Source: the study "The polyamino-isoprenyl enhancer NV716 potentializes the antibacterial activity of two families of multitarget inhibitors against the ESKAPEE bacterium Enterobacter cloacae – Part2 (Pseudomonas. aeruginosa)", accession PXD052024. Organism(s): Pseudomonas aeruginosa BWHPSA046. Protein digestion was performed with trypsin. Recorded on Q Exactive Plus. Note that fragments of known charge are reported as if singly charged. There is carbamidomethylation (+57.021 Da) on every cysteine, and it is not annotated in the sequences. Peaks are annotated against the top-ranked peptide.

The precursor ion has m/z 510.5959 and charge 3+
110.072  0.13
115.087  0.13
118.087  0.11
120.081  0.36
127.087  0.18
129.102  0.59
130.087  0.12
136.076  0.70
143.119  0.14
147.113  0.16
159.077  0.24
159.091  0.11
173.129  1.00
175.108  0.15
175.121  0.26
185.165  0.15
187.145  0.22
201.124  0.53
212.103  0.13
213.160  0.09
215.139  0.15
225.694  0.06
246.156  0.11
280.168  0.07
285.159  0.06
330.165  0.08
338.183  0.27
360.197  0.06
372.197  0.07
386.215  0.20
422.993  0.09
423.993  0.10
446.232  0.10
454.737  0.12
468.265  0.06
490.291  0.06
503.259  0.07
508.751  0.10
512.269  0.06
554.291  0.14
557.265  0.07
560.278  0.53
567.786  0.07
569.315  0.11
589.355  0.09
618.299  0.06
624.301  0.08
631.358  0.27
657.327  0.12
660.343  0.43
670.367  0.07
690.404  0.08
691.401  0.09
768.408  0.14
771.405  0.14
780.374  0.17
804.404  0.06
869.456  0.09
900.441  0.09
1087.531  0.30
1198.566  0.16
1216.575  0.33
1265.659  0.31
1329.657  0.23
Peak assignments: a2 at 173.129; b2 at 201.124; y11 at 1216.575; y12-CH4SO at 1265.659; y10 at 1087.531; y6 at 631.358; y1 at 175.121; y12 at 1329.657; y11-H2O at 1198.566; y7 at 768.408; imm. H at 110.072; y9++ at 508.751; y8 at 869.456; y3-H2O at 372.197
Proposed peptide: SLIEAM(ox)THAGIQSR, probability 0.99
Modifications: oxidation on M6
Calculated monoisotopic mass: 1528.7668 Da
Precursor mass error: -0.6 ppm
Bond coverage: 8 of 13
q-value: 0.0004
Protein match: CTP synthase (pyrG, Q9HXZ4)
Species: Pseudomonas aeruginosa
Stretches of unproven order: S1-L2, A9-S13